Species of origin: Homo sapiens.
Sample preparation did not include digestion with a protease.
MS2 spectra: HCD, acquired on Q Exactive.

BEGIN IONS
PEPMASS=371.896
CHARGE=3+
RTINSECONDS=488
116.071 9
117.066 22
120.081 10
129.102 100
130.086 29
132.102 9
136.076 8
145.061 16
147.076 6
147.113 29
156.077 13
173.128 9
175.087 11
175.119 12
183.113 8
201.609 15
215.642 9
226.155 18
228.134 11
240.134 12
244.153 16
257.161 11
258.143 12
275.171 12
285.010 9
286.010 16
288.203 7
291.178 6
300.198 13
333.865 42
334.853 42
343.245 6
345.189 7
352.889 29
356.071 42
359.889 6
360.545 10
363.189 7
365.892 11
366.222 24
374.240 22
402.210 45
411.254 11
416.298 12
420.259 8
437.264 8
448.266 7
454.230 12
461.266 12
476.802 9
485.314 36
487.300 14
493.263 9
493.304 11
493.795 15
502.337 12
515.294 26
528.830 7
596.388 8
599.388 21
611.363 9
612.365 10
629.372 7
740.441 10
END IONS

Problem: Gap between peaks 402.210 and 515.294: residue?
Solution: A gap of 113.084 fits leucine or isoleucine (L/I), residue mass 113.084.

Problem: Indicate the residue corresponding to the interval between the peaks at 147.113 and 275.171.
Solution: Subtraction gives 128.058, which matches the residue mass of glutamine (Q) (128.059).

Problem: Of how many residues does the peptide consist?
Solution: The peptide is 10 residues long.

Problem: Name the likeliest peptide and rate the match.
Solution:
  GSTRIPKVQK (confidence 99%)

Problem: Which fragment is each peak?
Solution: {"y1-H2O": 129.102, "b4": 402.210, "y8^2": 485.314, "y1-NH3": 130.086, "y1": 147.113, "y9^3": 352.889, "b5": 515.294, "prec-NH3^3": 366.222, "y3": 374.240, "a2": 117.066, "y5": 599.388, "b2": 145.061, "b4^2": 201.609, "a5": 487.300, "y5^2": 300.198, "y2-NH3": 258.143, "y2": 275.171, "y4": 502.337, "y2-H2O": 257.161, "b8-H2O^2": 411.254, "prec-H2O^3": 365.892, "b7": 740.441, "y8-NH3^2": 476.802, "b8^2": 420.259, "y9^2": 528.830, "int(STR)": 345.189}